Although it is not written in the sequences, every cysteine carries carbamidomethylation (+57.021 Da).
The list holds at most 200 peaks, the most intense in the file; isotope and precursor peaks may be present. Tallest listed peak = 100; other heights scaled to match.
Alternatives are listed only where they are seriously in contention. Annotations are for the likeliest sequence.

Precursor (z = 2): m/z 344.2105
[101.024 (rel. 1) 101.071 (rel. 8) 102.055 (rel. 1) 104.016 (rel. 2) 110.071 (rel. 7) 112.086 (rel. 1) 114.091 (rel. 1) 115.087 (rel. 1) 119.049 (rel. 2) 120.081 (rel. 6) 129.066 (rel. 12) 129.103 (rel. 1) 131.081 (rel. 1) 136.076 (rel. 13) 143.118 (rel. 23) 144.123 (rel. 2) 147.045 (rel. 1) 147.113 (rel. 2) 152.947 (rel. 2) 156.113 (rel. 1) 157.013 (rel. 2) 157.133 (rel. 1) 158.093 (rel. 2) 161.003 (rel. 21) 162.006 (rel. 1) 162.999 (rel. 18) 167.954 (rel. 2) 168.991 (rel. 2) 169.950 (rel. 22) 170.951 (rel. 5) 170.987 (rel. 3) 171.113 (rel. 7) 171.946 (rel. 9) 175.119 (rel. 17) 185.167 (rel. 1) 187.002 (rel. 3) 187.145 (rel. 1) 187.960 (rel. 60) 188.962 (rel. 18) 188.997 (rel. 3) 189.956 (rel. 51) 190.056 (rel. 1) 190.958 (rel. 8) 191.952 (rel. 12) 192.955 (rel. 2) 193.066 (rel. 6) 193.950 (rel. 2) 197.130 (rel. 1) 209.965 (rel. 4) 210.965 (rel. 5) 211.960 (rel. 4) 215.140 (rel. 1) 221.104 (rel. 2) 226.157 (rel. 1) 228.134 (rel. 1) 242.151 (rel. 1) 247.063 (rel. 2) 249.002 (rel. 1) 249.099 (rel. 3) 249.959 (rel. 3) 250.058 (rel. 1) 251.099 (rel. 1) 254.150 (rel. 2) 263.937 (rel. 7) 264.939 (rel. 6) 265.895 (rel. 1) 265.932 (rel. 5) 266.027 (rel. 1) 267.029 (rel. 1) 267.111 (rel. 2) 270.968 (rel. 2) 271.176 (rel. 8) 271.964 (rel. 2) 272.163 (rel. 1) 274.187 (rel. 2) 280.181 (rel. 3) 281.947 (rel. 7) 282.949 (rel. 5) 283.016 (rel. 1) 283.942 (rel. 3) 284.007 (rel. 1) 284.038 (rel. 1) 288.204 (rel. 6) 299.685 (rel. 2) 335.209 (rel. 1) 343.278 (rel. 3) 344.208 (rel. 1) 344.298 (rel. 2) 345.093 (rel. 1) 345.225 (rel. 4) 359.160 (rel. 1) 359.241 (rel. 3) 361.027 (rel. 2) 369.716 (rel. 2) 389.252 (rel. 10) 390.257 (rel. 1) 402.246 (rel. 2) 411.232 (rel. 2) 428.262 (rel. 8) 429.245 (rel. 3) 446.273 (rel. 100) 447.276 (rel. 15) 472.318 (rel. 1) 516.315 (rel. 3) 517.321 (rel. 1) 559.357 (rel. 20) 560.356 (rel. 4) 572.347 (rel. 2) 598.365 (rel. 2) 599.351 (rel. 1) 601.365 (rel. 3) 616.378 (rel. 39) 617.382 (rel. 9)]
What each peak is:
ion	m/z
a_2	101.071
imm. R-NH3	112.086
b_2	129.066
y_1-NH3	158.093
y_1	175.119
internal GLG	228.134
b_3	242.151
internal LGT-H2O	254.150
y_2-NH3	271.176
internal LGT	272.163
y_5++	280.181
y_2	288.204
y_6-H2O++	299.685
precursor-H2O++	335.209
y_3	389.252
y_3 13C	390.257
y_4-H2O	428.262
y_4-NH3	429.245
y_4	446.273
y_4 13C	447.276
y_5	559.357
y_5 13C	560.356
y_6-H2O	598.365
y_6-NH3	599.351
y_6	616.378
y_6 13C	617.382
Peptide call: AGLGTLR
Assignment confidence: very strong, 99%
Modified residues: none | Matched intensity: 39% | Cleavages seen: 6 of 6 | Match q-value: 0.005 | Precursor neutral mass: 686.406 Da | Residues whose order the peaks leave open: none

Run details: Digestion of the proteins employed trypsin. The instrument was Orbitrap Fusion Lumos, and the fragmentation method was HCD.